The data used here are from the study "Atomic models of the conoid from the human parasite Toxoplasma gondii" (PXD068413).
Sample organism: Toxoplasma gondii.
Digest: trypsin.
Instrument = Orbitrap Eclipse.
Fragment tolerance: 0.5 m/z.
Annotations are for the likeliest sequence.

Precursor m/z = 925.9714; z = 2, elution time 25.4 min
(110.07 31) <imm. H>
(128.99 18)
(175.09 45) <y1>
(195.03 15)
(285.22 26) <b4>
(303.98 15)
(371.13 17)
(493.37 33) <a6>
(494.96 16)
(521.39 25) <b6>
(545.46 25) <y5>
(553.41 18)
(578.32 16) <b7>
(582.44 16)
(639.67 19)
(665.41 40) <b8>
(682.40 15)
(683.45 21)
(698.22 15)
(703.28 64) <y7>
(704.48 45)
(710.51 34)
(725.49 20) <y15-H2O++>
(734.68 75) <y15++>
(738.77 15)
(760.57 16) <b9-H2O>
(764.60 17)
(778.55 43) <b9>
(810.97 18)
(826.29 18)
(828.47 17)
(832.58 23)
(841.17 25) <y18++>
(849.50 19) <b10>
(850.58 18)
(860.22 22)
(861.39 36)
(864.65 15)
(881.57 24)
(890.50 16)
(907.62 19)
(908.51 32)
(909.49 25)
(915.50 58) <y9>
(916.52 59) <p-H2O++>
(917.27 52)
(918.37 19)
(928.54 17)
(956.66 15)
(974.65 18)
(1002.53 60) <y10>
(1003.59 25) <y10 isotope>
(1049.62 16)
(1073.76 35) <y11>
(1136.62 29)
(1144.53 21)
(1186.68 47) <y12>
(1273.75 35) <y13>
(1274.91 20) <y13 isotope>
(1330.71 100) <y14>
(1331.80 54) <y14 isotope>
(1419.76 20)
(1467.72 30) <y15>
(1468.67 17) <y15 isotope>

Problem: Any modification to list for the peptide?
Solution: No.

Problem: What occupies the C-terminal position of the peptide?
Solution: Arginine, symbol R.

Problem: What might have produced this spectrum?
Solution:
* VAGGVHGSLASPDASPTATR (confidence 99%)

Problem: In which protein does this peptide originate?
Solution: DUF803 domain-containing protein (TGME49_312622, S8EUE6), residues 777 to 796.

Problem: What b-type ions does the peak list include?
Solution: b4, b6, b7, b8, b9 and b10.

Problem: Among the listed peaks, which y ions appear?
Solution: y1, y5, y7, y9, y10, y11, y12, y13, y14, y15 and y18.